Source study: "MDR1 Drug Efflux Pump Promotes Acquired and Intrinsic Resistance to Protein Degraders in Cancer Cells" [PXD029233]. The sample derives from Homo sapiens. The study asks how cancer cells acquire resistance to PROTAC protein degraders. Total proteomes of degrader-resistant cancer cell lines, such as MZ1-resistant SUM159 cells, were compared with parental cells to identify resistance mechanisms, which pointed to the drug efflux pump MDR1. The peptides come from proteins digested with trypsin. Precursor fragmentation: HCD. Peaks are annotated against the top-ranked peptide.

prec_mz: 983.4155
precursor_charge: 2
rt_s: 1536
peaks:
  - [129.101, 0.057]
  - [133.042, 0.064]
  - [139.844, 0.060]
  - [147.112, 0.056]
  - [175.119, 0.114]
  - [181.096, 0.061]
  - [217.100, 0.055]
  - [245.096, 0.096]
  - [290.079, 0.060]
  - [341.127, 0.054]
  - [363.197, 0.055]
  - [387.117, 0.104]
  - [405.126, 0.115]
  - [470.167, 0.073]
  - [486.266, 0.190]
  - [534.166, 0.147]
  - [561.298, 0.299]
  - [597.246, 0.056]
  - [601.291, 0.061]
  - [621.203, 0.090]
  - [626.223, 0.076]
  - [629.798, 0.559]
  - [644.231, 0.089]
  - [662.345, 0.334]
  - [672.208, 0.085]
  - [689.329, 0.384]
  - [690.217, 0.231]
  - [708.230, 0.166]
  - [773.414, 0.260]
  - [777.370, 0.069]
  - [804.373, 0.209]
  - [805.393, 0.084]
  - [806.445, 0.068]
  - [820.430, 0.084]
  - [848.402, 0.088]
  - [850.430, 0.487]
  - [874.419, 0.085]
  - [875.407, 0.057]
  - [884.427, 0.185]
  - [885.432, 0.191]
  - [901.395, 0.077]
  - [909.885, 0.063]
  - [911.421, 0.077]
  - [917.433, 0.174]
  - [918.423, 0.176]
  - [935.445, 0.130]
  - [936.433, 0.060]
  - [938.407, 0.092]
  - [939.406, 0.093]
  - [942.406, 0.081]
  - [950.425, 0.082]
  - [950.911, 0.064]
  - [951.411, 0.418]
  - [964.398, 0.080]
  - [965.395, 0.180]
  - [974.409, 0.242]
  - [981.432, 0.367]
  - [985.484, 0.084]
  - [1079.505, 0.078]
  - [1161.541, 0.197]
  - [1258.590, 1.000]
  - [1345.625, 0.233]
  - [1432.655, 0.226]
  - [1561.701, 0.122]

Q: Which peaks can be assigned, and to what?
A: y1 175.119, y3 363.197, y5 561.298, y6 662.345, y7 777.370, y8 848.402, y9 935.445, y11 1161.541, y12 1258.590, y12^2+ 629.798, y13 1345.625, y14 1432.655, y15 1561.701, y17^2+ 909.885, b2 245.096, b3 405.126, b4 534.166, b5 621.203, b6 708.230, y9-H2O 917.433, y9-NH3 918.423, y17-NH3^2+ 901.395, b2-CH4SO 181.096, b3-CH4SO 341.127, b3-H2O 387.117, b4-CH4SO 470.167, b6-CH4SO 644.231, b6-H2O 690.217, a2 217.100, parent-CH4SO^2+ 951.411, parent-H2O^2+ 974.409, int. C[Carbamidomethyl]E 290.079, C(cam) immonium 133.042

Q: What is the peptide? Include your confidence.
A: M[Oxidation]PC[Carbamidomethyl]ESSPPESADTPTSTR (secure)

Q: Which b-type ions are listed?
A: b2, b3, b4, b5 and b6.

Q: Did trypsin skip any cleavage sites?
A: None were missed.

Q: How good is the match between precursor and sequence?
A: By calculation the m/z is 983.4119, which means an error of +3.7 ppm.